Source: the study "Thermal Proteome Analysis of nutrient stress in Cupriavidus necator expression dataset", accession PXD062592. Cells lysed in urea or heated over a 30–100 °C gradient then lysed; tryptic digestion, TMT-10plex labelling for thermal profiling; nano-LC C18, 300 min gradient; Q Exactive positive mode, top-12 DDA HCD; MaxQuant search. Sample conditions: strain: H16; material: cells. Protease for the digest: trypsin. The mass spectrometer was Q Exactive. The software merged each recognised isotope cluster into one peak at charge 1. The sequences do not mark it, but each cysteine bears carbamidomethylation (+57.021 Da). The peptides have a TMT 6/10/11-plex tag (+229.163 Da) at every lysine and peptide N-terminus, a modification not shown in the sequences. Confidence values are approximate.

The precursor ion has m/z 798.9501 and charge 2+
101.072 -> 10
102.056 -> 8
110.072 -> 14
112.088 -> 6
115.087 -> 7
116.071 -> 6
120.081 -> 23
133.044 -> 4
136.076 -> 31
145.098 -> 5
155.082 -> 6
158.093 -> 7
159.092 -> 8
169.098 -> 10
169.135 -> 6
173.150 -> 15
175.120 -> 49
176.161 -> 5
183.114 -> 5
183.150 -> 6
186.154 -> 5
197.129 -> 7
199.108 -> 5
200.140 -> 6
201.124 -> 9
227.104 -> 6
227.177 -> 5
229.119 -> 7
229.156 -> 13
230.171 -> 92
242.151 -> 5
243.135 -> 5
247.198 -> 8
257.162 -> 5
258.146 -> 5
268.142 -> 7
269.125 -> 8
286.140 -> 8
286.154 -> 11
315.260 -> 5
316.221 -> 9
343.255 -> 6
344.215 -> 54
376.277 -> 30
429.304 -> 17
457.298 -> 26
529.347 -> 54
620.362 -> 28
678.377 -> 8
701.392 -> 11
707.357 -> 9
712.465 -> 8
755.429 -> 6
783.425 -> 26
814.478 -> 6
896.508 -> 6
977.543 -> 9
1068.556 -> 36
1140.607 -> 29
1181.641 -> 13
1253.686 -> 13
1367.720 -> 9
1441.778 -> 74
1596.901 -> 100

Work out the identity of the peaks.
175.120 -> y1; 529.347 -> y4; 701.392 -> y6; 814.478 -> y7; 977.543 -> y8; 1140.607 -> y9; 1253.686 -> y10; 344.215 -> b1; 457.298 -> b2; 620.362 -> b3; 783.425 -> b4; 896.508 -> b5; 1068.556 -> b7; 1181.641 -> b8; 158.093 -> y1-NH3; 286.154 -> y2-NH3; 316.221 -> a1; 429.304 -> a2; 755.429 -> a4; 1596.901 -> parent; 201.124 -> internal DL-CO; 227.177 -> internal LI; 229.119 -> internal DL; 242.151 -> internal IQ; 286.140 -> internal IGD; 101.072 -> immonium Q; 112.088 -> immonium R-NH3; 136.076 -> immonium Y; 230.171 -> tag ion

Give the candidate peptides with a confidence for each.
#1 NIYYIGDLIQR, 99%

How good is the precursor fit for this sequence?
The error is -1.1 ppm relative to the theoretical m/z of 798.9510.

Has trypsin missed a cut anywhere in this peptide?
Missed sites: 0.